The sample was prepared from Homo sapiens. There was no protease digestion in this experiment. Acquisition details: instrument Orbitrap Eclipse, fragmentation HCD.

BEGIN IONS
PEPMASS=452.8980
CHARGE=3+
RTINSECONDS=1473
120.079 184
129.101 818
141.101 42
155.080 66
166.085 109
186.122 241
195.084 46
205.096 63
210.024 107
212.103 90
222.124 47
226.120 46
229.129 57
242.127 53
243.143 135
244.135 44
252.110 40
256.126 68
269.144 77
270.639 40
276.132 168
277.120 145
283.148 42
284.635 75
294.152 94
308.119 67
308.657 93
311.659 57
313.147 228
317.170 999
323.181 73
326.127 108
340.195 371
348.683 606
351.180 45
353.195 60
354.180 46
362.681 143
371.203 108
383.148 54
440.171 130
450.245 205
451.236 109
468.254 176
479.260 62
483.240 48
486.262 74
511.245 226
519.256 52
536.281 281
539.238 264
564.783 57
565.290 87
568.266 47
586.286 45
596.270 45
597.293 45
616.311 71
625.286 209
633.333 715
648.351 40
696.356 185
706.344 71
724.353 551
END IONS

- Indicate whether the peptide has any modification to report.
  The answer is no.

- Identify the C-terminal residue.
  It is phenylalanine (F).

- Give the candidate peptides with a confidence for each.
  GKGMHGGVPGGKQF, probability 0.99

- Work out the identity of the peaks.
  y6++ 317.170
y6 633.333
b8 724.353
internal-PGGK 340.195
y5 536.281
b2 186.122
b7++ 313.147
b5 511.245
b7 625.286
a8 696.356
immonium F 120.079
internal-PGGKQ 468.254
y2-H2O 276.132
y2-NH3 277.120
b8++ 362.681
b3 243.143
y1 166.085
internal-GGKQ 371.203
internal-GMH 326.127
y6-NH3++ 308.657
internal-PGG 212.103
b6++ 284.635
b8-H2O 706.344
y6-NH3 616.311
b5++ 256.126
internal-PG 155.080
y4 479.260
internal-GMHG 383.148
y5-NH3 519.256
b6 568.266
b3-NH3 226.120
y12++ 586.286
internal-HGGV 351.180
a7 597.293
internal-HGG 252.110

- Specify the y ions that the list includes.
  y1, y4, y5, y6 and y12.

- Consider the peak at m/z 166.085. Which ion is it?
  mz=166.085; ion=y1; description=the last residue (F), charge 1+